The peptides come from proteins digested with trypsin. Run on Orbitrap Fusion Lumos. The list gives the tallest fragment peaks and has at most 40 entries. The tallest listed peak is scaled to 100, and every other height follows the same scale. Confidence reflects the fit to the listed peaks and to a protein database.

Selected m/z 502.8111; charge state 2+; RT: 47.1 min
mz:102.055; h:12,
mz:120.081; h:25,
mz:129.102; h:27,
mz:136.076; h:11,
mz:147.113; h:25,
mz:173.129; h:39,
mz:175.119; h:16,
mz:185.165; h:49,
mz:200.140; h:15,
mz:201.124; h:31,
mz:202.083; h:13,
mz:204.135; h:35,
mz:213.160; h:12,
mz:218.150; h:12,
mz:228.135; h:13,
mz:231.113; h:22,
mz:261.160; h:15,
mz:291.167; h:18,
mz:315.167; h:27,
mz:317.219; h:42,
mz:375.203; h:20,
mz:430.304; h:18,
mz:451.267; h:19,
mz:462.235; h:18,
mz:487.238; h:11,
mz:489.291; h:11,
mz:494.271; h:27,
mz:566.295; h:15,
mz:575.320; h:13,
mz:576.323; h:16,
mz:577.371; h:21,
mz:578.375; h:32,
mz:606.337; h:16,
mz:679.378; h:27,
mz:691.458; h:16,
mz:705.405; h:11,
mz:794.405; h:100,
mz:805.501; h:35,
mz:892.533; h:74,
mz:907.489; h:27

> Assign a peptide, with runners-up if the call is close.
ISNIFIIGK
ID confidence: confident

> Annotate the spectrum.
147.113 y1
204.135 y2
317.219 y3
430.304 y4
577.371 y5
201.124 b2
315.167 b3
575.320 b5
129.102 y1-H2O
173.129 a2
375.203 int. NIF
462.235 int. SNIF
120.081 imm F

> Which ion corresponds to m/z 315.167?
The peak at m/z 315.167 is assigned to b3, which represents the first 3 residues (ISN), charge 1+.

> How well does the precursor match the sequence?
That is an error of +1.0 ppm, since the calculated m/z is 502.8106.

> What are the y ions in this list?
y1, y2, y3, y4 and y5.

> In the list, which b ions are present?
b2, b3 and b5.